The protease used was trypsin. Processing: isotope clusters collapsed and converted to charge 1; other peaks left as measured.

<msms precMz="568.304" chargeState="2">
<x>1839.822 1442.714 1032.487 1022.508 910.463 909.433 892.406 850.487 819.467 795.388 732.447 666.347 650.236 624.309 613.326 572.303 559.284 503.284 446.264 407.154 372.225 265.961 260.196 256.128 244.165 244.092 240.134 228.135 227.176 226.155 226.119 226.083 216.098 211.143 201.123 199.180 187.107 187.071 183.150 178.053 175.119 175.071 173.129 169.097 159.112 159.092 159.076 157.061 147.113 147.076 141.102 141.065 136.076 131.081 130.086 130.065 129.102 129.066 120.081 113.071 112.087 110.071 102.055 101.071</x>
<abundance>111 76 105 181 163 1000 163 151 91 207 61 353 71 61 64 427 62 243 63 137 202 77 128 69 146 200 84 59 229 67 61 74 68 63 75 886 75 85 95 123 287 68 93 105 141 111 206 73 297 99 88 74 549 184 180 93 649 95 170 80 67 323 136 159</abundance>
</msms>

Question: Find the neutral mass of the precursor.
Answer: Subtract 1.00728 from the m/z and multiply the result by 2: 1134.593 Da.

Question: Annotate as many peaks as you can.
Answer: y8 = 909.433 | a2 = 199.180 | y1-H2O = 129.102 | Y immonium = 136.076 | y6 = 666.347 | y1 = 147.113 | y5 = 503.284 | b2 = 227.176 | y7 = 795.388 | internal GE-CO = 159.076 | internal NE = 244.092 | y9 = 1022.508 | y1-NH3 = 130.086 | y8-NH3 = 892.406 | internal NEY = 407.154 | E immonium = 102.055 | y2 = 260.196 | internal GE = 187.071 | internal NE-H2O = 226.083 | internal NE-CO = 216.098 | y4 = 446.264 | internal IN = 228.135

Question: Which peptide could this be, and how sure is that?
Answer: IINEYGGEIK [99%]

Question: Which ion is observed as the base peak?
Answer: You are looking at y8 at m/z 909.433, which corresponds to the last 8 residues (NEYGGEIK), charge 1+.

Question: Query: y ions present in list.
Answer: y1, y2, y4, y5, y6, y7, y8 and y9.

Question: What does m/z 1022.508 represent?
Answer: At m/z 1022.508: y9, corresponding to the last 9 residues (INEYGGEIK), charge 1+.